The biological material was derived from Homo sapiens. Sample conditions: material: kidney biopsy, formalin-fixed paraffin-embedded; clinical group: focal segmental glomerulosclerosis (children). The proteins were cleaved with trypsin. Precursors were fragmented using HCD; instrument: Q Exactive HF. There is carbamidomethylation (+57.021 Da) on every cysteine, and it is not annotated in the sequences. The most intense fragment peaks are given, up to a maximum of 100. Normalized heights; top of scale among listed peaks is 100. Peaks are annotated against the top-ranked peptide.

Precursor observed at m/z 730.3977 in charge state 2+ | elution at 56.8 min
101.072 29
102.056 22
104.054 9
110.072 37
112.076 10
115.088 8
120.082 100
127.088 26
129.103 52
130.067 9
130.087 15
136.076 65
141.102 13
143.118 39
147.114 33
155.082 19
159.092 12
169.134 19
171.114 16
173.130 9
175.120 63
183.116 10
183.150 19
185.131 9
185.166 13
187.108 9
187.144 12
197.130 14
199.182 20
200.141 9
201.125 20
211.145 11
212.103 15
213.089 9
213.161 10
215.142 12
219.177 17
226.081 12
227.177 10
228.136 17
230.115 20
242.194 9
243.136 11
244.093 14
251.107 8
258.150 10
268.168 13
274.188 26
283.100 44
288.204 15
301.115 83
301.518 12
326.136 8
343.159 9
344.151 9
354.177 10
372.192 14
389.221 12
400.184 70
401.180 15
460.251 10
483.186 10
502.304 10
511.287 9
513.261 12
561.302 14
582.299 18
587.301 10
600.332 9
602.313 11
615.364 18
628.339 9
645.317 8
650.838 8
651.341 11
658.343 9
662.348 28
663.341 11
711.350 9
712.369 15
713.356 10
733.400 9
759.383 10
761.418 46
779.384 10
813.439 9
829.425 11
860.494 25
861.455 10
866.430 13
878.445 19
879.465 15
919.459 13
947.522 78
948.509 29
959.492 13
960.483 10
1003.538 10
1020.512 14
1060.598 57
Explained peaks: 175.120 (y1) | 460.251 (y4) | 561.302 (y5) | 662.348 (y6) | 761.418 (y7) | 860.494 (y8) | 947.522 (y9) | 1060.598 (y10) | 244.093 (b2) | 301.115 (b3) | 400.184 (b4) | 513.261 (b5) | 645.317 (y6-NH3) | 600.332 (y12-NH3^2+) | 226.081 (b2-H2O) | 283.100 (b3-H2O) | 582.299 (b6-H2O) | 372.192 (a4)
Possible identities:
* [+27.9949]-NTGVISVVTTGLDR: 90%
Mods: formylation on the N-terminus
Molecular formula: C61H106N18O23
Intensity explained: 32%
Bonds covered: 10 of 13
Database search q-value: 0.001
Source protein: Cadherin-1 (CDH1, P12830)
Species: Homo sapiens